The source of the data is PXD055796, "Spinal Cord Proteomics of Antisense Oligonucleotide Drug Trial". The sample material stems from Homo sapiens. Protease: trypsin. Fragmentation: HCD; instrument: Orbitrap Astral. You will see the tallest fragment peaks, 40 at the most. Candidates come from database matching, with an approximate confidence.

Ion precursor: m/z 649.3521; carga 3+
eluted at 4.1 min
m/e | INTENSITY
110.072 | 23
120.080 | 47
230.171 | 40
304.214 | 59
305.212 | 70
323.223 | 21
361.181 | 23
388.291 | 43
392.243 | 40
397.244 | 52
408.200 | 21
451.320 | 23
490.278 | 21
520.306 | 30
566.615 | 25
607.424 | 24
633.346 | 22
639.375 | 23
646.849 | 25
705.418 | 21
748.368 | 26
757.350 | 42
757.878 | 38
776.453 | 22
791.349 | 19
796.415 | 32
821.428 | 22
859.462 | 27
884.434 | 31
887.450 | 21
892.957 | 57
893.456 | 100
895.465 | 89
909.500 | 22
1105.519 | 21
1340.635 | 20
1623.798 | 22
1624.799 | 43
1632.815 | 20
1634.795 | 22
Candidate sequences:
1. [+304.2071]-SQEFLEDADRK[+304.2071], firm, 99%
Molecular formula: C72[13C]14H138N18[15N]4O28 | Precursor mass error: -2.9 ppm | Matched intensity: 35% | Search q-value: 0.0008 | Organism: Homo sapiens | Neutral mass: 1945.034 Da
Fragment ions: 305.212 tag ion, 304.214 y2^2, 397.244 y4^2, 120.080 Imm-F, 392.243 b1, 796.415 b4, 520.306 b2, 748.368 b10^2, 607.424 y2, 451.320 y1, 776.453 y4-NH3, 909.500 b5, 705.418 y3-NH3